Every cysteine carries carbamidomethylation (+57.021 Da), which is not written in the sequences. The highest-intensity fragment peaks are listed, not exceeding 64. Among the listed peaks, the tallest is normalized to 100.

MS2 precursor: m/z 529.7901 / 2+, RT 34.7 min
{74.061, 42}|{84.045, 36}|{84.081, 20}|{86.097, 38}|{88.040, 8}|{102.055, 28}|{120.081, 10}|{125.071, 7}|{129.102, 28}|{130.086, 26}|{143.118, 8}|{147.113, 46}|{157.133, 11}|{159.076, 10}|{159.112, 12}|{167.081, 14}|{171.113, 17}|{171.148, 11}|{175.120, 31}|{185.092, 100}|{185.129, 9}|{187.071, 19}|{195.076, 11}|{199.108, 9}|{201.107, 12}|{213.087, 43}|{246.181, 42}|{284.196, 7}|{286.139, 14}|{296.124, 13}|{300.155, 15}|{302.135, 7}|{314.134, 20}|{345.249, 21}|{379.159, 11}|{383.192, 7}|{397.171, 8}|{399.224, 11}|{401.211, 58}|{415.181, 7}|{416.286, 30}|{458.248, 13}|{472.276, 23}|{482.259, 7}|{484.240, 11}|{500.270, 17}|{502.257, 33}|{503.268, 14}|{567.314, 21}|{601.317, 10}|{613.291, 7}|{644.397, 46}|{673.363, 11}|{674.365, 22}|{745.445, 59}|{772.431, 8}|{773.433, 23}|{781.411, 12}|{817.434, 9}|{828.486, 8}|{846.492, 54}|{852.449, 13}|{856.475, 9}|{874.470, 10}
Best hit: DPTTDIAVVK 99%
Theoretical neutral mass: 1057.5655 Da | Mass error: +0.1 ppm | Backbone bonds with an ion: 8 of 9 | From protein: Serine protease PepD (RAM_42775, A0A9R0P622) | Location: 236-245 | Organism: Amycolatopsis mediterranei | Residues whose order the peaks leave open: D5-I6
Fragment ions:
74.061,imm. T
84.081,imm. K-17
86.097,imm. L/I
88.040,a1
129.102,y1-18
130.086,y1-17
143.118,int AV-28
147.113,y1
157.133,int IA-28
171.113,int AV
185.092,a2
185.129,int IA
195.076,b2-18
199.108,int PT
213.087,b2
246.181,y2
284.196,int IAV
286.139,a3
296.124,b3-18
300.155,int PTT
314.134,b3
345.249,y3
397.171,b4-18
399.224,int DIAV
415.181,b4
416.286,y4
472.276,y9^2+
644.397,y6
745.445,y7
828.486,y8-18
846.492,y8

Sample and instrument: Origin (species): Amycolatopsis mediterranei S699. Sample details: material: cells. Digestion protease: trypsin. The instrument was Q Exactive.